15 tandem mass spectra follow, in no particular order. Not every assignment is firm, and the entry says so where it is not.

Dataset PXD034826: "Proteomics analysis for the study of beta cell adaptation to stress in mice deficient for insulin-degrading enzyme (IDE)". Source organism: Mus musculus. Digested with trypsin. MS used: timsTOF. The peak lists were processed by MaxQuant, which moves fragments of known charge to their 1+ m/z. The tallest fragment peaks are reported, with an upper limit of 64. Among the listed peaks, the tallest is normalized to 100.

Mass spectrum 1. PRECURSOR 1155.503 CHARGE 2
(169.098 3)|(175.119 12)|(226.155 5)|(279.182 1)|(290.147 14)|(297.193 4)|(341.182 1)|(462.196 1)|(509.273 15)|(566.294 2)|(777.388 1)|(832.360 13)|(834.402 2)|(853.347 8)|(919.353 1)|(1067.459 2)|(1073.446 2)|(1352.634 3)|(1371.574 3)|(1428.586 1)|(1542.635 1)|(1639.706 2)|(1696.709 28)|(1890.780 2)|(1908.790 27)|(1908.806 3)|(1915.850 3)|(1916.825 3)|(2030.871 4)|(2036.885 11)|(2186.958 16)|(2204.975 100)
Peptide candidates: no peptide assigned

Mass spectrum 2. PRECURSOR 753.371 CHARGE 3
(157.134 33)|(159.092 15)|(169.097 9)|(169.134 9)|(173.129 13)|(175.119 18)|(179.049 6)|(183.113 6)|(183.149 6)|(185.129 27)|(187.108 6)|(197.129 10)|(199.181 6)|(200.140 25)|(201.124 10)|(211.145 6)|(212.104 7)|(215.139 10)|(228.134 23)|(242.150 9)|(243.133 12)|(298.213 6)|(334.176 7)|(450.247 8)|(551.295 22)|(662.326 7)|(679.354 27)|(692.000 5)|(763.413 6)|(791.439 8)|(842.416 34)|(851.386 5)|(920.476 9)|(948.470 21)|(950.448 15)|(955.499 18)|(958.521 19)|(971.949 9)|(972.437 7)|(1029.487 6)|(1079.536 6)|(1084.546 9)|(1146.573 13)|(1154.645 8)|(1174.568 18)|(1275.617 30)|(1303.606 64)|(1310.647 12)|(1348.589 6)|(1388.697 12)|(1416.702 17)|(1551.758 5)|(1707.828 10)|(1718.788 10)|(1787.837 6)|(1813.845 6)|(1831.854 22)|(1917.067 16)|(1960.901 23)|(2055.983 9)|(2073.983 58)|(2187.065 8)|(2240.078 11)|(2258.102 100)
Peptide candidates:
#1 ALLELQLEPEELYQTFQR, carrying a calcium ion in place of two protons (+37.947 Da) at an undetermined site [tentative]
#2 ALLELQLEPEEIYQTFQR and a calcium ion in place of two protons (+37.947 Da), position not fixed by the fragments [tentative]
Labelled peaks for the first candidate: y1+ at 175.119, y3+ at 450.247, y4+ at 551.295, y5+ at 679.354, y6+ at 842.416, y7+ at 955.499, y8+ at 1084.546, y10+ at 1310.647, y13+ at 1718.788, y14+ at 1831.854, y15+ at 1960.901, y16+ at 2073.983, y16+++ at 692.000, y17+ at 2187.065, b2+ at 185.129, b3+ at 298.213, b8+ at 948.470, b10+ at 1174.568, b11+ at 1303.606, b12+ at 1416.702, b14+ at 1707.828, y5-NH3+ at 662.326, y13-NH3++ at 851.386, y14-H2O+ at 1813.845, y15-H2O++ at 971.949, y15-NH3++ at 972.437, y16-H2O+ at 2055.983, a2+ at 157.134, a8+ at 920.476, a10+ at 1146.573, a11+ at 1275.617, a12+ at 1388.697, precursor+ at 2258.102, int LE-CO at 215.139, int LQ at 242.150, int LE at 243.133

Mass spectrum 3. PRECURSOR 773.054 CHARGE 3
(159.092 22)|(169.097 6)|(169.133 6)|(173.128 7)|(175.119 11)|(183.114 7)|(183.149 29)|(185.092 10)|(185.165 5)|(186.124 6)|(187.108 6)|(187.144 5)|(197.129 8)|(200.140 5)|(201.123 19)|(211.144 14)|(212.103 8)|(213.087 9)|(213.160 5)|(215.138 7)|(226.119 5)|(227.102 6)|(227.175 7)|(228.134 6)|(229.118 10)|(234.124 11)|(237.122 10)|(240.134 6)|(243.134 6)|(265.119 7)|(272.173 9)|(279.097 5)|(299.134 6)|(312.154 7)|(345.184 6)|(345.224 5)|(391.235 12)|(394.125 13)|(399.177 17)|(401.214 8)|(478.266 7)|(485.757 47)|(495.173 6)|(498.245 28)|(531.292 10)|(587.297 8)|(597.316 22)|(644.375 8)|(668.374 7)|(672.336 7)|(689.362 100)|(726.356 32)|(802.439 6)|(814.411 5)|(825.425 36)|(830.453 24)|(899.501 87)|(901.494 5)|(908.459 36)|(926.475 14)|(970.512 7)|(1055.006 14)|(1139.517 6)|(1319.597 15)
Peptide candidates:
#1 [Carbamidomethyl]-GFHVVEVTYDDVPIPNSPFK [tentative]
#2 GFH[Carbamidomethyl]VVEVTYDDVPIPNSPFK [speculative]
Labelled peaks for the first candidate: y3+ at 391.235, y4+ at 478.266, y6+ at 689.362, y6++ at 345.184, y7+ at 802.439, y8+ at 899.501, b3+ at 399.177, b4+ at 498.245, b5+ at 597.316, b6+ at 726.356, b7+ at 825.425, b8+ at 926.475, b11+ at 1319.597, y6-NH3+ at 672.336, b8-H2O+ at 908.459, a2+ at 234.124, int VP-CO at 169.133, int VT-CO at 173.128, int VT-H2O at 183.114, int PI-CO at 183.149, int SP at 185.092, int VP at 197.129, int VT at 201.123, int PI at 211.144, int PN at 212.103, int VE at 229.118, int TY-CO at 237.122, int TY at 265.119, int YD at 279.097, int PNS at 299.134, int DVP at 312.154, int YDD at 394.125, int TYDD at 495.173

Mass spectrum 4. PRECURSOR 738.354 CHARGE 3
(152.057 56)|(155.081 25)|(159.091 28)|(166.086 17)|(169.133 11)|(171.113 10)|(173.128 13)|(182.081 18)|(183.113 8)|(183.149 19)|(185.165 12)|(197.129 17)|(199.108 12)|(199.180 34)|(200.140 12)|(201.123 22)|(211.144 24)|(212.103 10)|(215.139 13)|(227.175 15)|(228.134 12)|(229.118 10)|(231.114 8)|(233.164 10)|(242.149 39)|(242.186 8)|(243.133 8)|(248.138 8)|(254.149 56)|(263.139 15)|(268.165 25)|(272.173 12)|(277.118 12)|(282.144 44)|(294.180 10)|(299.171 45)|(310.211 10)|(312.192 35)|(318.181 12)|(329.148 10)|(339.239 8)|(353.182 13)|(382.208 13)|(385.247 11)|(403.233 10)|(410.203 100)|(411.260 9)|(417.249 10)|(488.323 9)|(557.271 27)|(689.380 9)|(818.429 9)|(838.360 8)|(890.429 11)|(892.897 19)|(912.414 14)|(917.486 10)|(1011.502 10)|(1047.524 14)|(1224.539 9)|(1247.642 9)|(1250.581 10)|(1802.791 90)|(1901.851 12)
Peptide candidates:
#1 TPLVPGFEC[Carbamidomethyl]SGIVEALGDSVK with a calcium ion in place of two protons (+37.947 Da); the site is not settled [tentative]
Labelled peaks: y7+ at 689.380, y8+ at 818.429, y9+ at 917.486, y17+ at 1802.791, y18+ at 1901.851, b2+ at 199.108, b3+ at 312.192, b4+ at 411.260, y17-H2O++ at 892.897, b3-H2O+ at 294.180, a2+ at 171.113

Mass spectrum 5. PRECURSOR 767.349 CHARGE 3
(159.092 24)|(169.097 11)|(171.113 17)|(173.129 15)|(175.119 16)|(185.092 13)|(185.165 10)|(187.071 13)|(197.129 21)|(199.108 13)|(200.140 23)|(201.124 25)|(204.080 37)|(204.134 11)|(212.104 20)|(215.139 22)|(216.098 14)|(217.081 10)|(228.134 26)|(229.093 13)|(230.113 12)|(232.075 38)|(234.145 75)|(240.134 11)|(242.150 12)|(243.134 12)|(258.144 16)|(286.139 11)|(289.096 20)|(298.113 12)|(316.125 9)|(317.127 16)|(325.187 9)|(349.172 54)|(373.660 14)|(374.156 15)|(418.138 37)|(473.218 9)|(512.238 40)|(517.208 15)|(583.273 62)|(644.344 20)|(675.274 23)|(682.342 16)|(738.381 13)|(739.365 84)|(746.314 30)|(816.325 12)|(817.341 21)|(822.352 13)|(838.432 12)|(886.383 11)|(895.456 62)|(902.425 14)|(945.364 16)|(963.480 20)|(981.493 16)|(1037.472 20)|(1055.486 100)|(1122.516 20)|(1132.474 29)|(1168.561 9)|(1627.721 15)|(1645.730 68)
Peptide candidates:
#1 C[Carbamidomethyl]AGEVSAAASNNIC[Carbamidomethyl]GVGVAYN[Deamidated]SK [firm]
Share of listed intensity explained: 65%; Protein match: Neuroendocrine convertase 2 (Pcsk2, P21661); Protein positions: 211-233; Taxon: Mus musculus; Residues the ladder does not order: C1-A2, S6-A7, A9-N12, S22-K23
Labelled peaks: y2+ at 234.145, y3+ at 349.172, y4+ at 512.238, y5+ at 583.273, y6+ at 682.342, y7+ at 739.365, y8+ at 838.432, y9+ at 895.456, y10+ at 1055.486, y11+ at 1168.561, b2+ at 232.075, b3+ at 289.096, b4+ at 418.138, b5+ at 517.208, b7+ at 675.274, b8+ at 746.314, b12+ at 1132.474, y10-H2O+ at 1037.472, b10-H2O+ at 886.383, a2+ at 204.080, int VA at 171.113, int GE at 187.071, int NI-CO at 200.140, int SAA-H2O at 212.104, int NI at 228.134, int NN at 229.093, int SAA at 230.113, int VSA-H2O at 240.134, int VSA at 258.144, int GEV at 286.139, int SNN-H2O at 298.113, int SNN at 316.125, int C[Carbamidomethyl]GV at 317.127

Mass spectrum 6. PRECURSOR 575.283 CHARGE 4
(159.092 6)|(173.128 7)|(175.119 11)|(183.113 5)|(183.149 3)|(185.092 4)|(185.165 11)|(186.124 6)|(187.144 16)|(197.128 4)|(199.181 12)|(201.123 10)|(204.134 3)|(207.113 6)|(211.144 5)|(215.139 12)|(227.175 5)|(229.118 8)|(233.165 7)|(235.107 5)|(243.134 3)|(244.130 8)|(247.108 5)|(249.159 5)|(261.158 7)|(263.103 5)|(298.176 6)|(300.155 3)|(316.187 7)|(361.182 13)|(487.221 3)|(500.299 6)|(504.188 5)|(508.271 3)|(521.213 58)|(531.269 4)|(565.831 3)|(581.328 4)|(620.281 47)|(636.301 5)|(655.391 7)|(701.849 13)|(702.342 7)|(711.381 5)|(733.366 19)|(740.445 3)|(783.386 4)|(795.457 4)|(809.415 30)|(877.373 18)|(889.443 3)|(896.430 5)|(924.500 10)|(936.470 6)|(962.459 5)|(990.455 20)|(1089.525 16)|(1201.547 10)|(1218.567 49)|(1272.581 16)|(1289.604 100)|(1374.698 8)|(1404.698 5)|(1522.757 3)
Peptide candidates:
#1 [Carbamidomethyl]-QHLC[Carbamidomethyl]GSHLVEALYLVC[Carbamidomethyl]GER [tentative]
#2 QH[Carbamidomethyl]LC[Carbamidomethyl]GSHLVEALYLVC[Carbamidomethyl]GER [speculative]
#3 QHLC[Carbamidomethyl]GSH[Carbamidomethyl]LVEALYLVC[Carbamidomethyl]GER [speculative]
Labelled peaks for the first candidate: y1+ at 175.119, y3+ at 361.182, y4+ at 521.213, y5+ at 620.281, y6+ at 733.366, y7+ at 896.430, y12++ at 711.381, b7+ at 877.373, b8+ at 990.455, b9+ at 1089.525, b10+ at 1218.567, b11+ at 1289.604, b12++ at 701.849, b13++ at 783.386, y4-NH3+ at 504.188, b8-NH3++ at 487.221, b10-NH3+ at 1201.547, b11-NH3+ at 1272.581, b11-H2O++ at 636.301, a8+ at 962.459, int VE-CO at 201.123, int VE at 229.118, int VEA at 300.155

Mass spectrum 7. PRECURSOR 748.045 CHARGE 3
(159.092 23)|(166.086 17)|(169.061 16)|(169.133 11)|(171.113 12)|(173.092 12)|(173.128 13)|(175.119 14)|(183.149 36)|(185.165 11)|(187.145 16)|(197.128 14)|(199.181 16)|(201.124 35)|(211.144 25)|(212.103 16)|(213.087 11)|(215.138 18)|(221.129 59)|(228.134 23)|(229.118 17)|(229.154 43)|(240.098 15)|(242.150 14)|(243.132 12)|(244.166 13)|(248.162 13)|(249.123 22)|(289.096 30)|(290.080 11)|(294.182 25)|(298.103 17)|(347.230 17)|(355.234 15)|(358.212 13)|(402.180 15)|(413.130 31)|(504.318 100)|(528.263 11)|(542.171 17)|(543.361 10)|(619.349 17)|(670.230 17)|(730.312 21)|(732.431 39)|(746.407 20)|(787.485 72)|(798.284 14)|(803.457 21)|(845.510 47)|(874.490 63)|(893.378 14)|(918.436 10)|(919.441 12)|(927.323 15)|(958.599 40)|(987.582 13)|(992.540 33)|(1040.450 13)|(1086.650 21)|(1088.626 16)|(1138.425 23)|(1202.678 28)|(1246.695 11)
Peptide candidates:
#1 [Carbamidomethyl]-LGVENC[Carbamidomethyl]YFPIFVSQAALEK [speculative]
Labelled peaks: y7+ at 746.407, y9+ at 992.540, y11+ at 1202.678, b1+ at 171.113, b2+ at 228.134, b6+ at 730.312, b7+ at 893.378, b8+ at 1040.450

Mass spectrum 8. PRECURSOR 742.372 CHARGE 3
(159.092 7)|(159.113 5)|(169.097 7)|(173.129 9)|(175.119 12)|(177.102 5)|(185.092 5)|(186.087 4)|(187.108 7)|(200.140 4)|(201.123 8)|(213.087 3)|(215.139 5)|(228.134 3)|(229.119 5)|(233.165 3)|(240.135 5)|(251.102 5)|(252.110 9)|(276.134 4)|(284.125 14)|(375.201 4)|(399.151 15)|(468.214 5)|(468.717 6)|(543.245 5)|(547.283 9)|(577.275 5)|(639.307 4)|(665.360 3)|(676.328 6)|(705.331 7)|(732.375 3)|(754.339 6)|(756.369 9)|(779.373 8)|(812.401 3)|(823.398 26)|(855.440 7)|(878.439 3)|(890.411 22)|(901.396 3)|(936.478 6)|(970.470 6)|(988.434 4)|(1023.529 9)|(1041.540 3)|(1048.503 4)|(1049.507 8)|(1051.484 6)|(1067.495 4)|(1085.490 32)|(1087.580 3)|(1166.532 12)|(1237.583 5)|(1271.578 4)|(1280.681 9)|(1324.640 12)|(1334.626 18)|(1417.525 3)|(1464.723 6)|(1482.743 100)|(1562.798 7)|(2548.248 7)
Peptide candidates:
#1 [Carbamidomethyl]-KPVVDC[Carbamidomethyl]VVSVPSFYTDAER [speculative]
#2 K[Carbamidomethyl]PVVDC[Carbamidomethyl]VVSVPSFYTDAER [speculative]
Labelled peaks for the first candidate: y1+ at 175.119, y3+ at 375.201, y6+ at 754.339, y7+ at 901.396, y8+ at 988.434, y9+ at 1085.490, y9++ at 543.245, y11+ at 1271.578, b6+ at 756.369, b7+ at 855.440, b9+ at 1041.540, y9-H2O+ at 1067.495, y10-H2O+ at 1166.532, b9-H2O+ at 1023.529

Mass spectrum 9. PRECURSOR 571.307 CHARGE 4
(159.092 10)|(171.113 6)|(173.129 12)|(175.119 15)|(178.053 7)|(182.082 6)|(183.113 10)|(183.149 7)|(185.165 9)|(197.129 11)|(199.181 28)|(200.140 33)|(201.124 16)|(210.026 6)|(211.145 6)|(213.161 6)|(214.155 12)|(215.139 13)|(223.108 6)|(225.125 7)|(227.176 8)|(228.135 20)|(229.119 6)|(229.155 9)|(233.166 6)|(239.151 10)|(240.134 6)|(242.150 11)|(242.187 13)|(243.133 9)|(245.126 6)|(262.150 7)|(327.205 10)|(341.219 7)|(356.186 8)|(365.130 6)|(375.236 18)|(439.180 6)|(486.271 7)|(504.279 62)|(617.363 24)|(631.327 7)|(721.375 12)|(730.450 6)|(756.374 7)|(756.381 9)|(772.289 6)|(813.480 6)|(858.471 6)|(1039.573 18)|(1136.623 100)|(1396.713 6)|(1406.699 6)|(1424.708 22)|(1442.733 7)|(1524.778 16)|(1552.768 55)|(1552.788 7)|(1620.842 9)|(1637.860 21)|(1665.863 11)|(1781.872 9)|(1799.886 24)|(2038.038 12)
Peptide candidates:
#1 LLQKPLDSQSIYQLIEISR, carrying a calcium ion in place of two protons (+37.947 Da) at an undetermined site [good]
Protein match: Secretogranin-2 (Scg2, Q03517); Protein positions: 340-358; Taxon: Mus musculus
Labelled peaks: y1+ at 175.119, y2+ at 262.150, y3+ at 375.236, y4+ at 504.279, y5+ at 617.363, y6+ at 730.450, y15+ at 1799.886, b2+ at 227.176, b11++ at 631.327, b12+ at 1424.708, b13+ at 1552.768, b14+ at 1665.863, y2-NH3+ at 245.126, y4-H2O+ at 486.271, y15-H2O+ at 1781.872, y17-H2O+ at 2038.038, b4-H2O++ at 233.166, b12-H2O+ at 1406.699, a2+ at 199.181, a12+ at 1396.713, a13+ at 1524.778, a14+ at 1637.860

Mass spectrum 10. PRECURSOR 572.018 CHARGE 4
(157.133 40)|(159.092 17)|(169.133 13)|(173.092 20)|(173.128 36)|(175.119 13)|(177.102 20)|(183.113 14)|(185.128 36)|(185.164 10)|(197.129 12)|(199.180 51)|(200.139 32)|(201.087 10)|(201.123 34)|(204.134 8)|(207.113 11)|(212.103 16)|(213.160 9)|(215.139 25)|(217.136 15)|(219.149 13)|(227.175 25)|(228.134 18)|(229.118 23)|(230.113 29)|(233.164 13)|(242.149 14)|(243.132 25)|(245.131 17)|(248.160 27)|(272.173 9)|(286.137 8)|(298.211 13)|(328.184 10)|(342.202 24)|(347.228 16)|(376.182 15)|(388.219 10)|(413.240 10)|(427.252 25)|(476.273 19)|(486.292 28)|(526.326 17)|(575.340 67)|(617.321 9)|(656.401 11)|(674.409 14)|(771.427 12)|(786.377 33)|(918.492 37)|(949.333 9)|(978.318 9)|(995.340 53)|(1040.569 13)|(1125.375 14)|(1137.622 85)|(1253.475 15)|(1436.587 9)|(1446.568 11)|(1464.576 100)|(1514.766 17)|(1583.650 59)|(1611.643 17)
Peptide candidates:
#1 AEEQEPELTSTPNFVVEVTK, carrying a calcium ion in place of two protons (+37.947 Da) at an undetermined site [tentative]
Labelled peaks: y2+ at 248.160, y3+ at 347.228, y4+ at 476.273, y5+ at 575.340, y6+ at 674.409, b2+ at 201.087, b11+ at 1253.475, b13+ at 1464.576, b14+ at 1611.643, y6-H2O+ at 656.401, y8-NH3+ at 918.492, b13-H2O+ at 1446.568, a2+ at 173.092, a13+ at 1436.587, a14+ at 1583.650, int STP at 286.137, int VVE at 328.184, int VVEV at 427.252

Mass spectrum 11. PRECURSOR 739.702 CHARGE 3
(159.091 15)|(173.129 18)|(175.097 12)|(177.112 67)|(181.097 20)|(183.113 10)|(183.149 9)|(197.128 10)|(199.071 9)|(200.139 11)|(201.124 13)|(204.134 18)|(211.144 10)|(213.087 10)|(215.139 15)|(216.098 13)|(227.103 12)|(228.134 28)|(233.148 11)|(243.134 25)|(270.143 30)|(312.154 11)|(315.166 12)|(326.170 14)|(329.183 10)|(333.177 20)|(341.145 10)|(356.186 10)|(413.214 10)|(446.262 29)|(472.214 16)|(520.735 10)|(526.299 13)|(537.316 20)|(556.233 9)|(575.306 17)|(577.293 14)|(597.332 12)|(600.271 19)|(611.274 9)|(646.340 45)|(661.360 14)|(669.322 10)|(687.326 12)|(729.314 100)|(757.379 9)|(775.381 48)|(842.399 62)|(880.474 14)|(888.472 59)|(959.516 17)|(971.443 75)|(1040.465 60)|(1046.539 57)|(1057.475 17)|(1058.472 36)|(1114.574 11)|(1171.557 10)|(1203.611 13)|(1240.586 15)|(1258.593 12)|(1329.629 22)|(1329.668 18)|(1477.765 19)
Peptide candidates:
#1 RAEDQELESLSAIEAELEK[Carbamidomethyl] [fair]
#2 RAEDQELESLSAIEAELE[Carbamidomethyl]K [speculative]
Labelled peaks for the first candidate: y1+ at 204.134, y2+ at 333.177, y3+ at 446.262, y4+ at 575.306, y5+ at 646.340, y6+ at 775.381, y7+ at 888.472, y8+ at 959.516, y9+ at 1046.539, b4+ at 472.214, b5+ at 600.271, b6+ at 729.314, b7+ at 842.399, b8+ at 971.443, b9+ at 1058.472, b10+ at 1171.557, b11+ at 1258.593, b12+ at 1329.629, y2-H2O+ at 315.166, y6-H2O+ at 757.379, b9-H2O+ at 1040.465, b9-H2O++ at 520.735, b11-H2O+ at 1240.586, int SL-CO at 173.129, int SL-H2O at 183.113, int SL at 201.124, int EL-CO at 215.139, int EL at 243.134

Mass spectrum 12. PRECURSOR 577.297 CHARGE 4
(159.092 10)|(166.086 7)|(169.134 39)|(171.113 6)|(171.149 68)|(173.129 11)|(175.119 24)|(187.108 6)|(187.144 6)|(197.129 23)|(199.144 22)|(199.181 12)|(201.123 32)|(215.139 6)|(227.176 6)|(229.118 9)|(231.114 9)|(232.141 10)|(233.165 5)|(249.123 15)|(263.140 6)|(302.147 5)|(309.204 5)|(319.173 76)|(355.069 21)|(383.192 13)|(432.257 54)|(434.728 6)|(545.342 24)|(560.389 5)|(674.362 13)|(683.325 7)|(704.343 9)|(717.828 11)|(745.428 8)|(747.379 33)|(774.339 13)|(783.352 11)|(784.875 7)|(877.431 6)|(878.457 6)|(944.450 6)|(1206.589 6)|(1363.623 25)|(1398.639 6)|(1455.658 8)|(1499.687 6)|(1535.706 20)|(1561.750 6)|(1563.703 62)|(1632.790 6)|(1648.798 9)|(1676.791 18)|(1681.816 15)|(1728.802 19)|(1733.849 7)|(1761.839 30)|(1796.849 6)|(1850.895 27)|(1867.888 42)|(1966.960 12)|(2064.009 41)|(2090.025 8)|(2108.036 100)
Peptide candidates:
#1 VVPVADIITPNQFEAELLSGR + a calcium ion in place of two protons (+37.947 Da) (site open) [good]
Protein match: Pyridoxal kinase (Pdxk, Q8K183); Protein positions: 140-160; Taxon: Mus musculus
Labelled peaks: y1+ at 175.119, y2+ at 232.141, y3+ at 319.173, y4+ at 432.257, y5+ at 545.342, y7+ at 745.428, y12+ at 1398.639, y13+ at 1499.687, y19+ at 2108.036, b2+ at 199.144, b14+ at 1561.750, b15+ at 1632.790, b16+ at 1761.839, y3-NH3+ at 302.147, y19-H2O+ at 2090.025, a2+ at 171.149, a16+ at 1733.849, int PVAD at 383.192

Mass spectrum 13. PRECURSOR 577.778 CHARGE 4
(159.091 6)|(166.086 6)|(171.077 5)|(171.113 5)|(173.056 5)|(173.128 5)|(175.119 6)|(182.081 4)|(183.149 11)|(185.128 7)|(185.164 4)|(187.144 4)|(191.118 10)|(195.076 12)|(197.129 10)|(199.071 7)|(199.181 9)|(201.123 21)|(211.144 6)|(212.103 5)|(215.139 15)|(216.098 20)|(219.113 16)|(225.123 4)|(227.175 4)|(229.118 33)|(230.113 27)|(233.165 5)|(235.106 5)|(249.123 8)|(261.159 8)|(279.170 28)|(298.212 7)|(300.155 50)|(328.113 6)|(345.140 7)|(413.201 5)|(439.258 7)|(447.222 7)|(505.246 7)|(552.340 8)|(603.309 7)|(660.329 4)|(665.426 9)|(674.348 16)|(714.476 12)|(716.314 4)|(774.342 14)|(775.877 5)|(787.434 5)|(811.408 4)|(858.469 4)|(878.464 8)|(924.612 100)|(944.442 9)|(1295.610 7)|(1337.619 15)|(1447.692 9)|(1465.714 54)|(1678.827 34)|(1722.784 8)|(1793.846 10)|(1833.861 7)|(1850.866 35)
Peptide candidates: not identified

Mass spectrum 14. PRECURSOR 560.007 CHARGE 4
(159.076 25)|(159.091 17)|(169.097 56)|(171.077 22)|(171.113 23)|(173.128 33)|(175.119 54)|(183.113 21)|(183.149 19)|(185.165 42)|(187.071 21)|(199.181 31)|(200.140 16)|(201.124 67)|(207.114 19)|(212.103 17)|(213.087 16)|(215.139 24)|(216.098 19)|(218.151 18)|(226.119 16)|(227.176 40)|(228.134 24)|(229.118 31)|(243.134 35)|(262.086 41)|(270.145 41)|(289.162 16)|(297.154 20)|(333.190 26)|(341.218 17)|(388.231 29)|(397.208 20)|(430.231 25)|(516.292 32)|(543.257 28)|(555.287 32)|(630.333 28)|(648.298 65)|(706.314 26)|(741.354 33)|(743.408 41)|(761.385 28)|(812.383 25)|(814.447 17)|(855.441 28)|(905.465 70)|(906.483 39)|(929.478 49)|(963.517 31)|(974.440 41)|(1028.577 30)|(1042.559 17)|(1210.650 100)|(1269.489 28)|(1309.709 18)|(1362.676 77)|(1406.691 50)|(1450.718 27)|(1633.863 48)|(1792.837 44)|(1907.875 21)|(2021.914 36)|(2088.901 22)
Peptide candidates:
#1 NTNDANSC[Carbamidomethyl]QIIIPQNQVNR + a calcium ion in place of two protons (+37.947 Da) (site open) [good]
Labelled peaks: y1+ at 175.119, y2+ at 289.162, y3+ at 388.231, y4+ at 516.292, y5+ at 630.333, y7+ at 855.441, y16+ at 1907.875, y17+ at 2021.914, b2+ at 216.098, b11+ at 1269.489

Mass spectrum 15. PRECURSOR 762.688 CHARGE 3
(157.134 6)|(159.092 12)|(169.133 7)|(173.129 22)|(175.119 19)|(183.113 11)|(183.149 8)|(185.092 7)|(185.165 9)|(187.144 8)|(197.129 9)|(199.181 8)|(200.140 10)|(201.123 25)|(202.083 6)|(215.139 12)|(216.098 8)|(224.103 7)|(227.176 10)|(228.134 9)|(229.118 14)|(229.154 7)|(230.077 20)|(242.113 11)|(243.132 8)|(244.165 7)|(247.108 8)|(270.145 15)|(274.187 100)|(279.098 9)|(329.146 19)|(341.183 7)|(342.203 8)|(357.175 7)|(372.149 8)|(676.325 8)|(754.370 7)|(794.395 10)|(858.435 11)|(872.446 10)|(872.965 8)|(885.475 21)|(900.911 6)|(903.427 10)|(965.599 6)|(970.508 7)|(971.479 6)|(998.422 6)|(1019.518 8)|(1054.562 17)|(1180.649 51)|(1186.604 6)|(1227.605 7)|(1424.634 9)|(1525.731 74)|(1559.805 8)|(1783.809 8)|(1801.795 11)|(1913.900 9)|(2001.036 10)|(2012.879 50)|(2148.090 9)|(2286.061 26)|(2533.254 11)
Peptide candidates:
#1 NDVITVQTPAFAESVTEGDVR, carrying a calcium ion in place of two protons (+37.947 Da) at an undetermined site [tentative]
Labelled peaks: y1+ at 175.119, y2+ at 274.187, y6+ at 676.325, b2+ at 230.077, b3+ at 329.146, b11+ at 1186.604, b13+ at 1424.634, b19+ at 2012.879, a2+ at 202.083, precursor+ at 2286.061, int TPA at 270.145